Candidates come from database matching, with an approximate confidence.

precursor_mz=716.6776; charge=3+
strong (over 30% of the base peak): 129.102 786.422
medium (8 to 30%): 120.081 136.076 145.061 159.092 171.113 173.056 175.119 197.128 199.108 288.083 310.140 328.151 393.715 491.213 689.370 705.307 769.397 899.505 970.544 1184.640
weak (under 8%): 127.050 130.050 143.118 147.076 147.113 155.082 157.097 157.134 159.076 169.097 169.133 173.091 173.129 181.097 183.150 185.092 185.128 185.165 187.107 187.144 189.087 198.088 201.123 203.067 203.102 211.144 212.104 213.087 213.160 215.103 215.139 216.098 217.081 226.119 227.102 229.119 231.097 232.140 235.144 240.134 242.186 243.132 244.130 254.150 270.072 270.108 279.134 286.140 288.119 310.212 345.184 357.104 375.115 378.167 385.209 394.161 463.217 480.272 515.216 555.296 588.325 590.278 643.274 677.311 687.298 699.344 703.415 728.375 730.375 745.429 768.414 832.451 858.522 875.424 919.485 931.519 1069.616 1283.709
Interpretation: DGDSPTEYVDVAIPTNNKGR
Conf.: secure
Molecular formula: C90H142N26O35
Precursor error: -1.0 ppm
Bond coverage: 13 of 19
Protein match: Small ribosomal subunit protein uS2 (RPS0, A0A177E320)
Explained peaks: Y immonium (136.076), a2 (145.061), b2 (173.056), y1 (175.119), y2 (232.140), b3-H2O (270.072), int. SPT (286.140), b3 (288.083), int. PTE-H2O (310.140), int. PTE (328.151), y6^2+ (345.184), b4-H2O (357.104), b4 (375.115), int. YVD (378.167), int. VDVA (385.209), y7^2+ (393.715), int. TEY (394.161), int. PTEY (491.213), y5 (588.325), int. PTEYV (590.278), y6 (689.370), int. PTEYVD (705.307), y7-H2O (768.414), y7-NH3 (769.397), y7 (786.422), y8 (899.505), y9 (970.544), y10 (1069.616), y11 (1184.640), y12 (1283.709)

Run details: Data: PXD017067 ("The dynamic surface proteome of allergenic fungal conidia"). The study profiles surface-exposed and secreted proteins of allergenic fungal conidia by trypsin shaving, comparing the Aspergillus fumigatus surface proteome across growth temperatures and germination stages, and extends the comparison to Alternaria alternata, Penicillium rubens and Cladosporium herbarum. Sample details: organism: Alternaria alternata; material: resting conidia. The digestion used trypsin. Analysis was carried out on Q Exactive.